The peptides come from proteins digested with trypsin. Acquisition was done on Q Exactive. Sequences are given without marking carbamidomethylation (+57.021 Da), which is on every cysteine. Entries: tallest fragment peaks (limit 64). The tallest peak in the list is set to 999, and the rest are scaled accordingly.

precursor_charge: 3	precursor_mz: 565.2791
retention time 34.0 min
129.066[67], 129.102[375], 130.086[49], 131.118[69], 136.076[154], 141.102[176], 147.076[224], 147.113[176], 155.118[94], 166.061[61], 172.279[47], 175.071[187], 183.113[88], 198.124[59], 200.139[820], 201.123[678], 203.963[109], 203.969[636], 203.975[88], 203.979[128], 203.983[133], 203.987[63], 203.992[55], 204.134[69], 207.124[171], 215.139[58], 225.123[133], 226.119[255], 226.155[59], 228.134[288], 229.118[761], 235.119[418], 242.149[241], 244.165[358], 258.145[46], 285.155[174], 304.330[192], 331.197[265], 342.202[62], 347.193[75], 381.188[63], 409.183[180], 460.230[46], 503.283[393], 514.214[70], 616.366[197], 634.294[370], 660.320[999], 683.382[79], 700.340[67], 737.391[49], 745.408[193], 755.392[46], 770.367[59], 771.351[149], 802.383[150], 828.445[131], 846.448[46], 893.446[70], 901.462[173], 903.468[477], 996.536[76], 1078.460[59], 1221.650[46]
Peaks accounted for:
147.113,y1 +K
244.165,y2 +P
331.197,y3 +S
503.283,y5 +AT
616.366,y6 +I
745.408,y7 +E
175.071,b2 +SS
409.183,b4 +PH
634.294,b6 +PQ
802.383,b8 +PA
1078.460,b10 +M[Oxidation]E
129.102,y1-H2O
130.086,y1-NH3
226.155,y2-H2O
828.445,y8-CH4SO
996.536,y10-CH4SO
1221.650,y12-CH4SO
147.076,a2
381.188,a4
460.230,internal PHPQ
Possible identities:
* SSPHPQPAM[Oxidation]EIATSPK | secure
Modifications: oxidation on M9
Calculated mass: 1692.8141 Da
Mass error: +0.8 ppm
Matched intensity: 29%
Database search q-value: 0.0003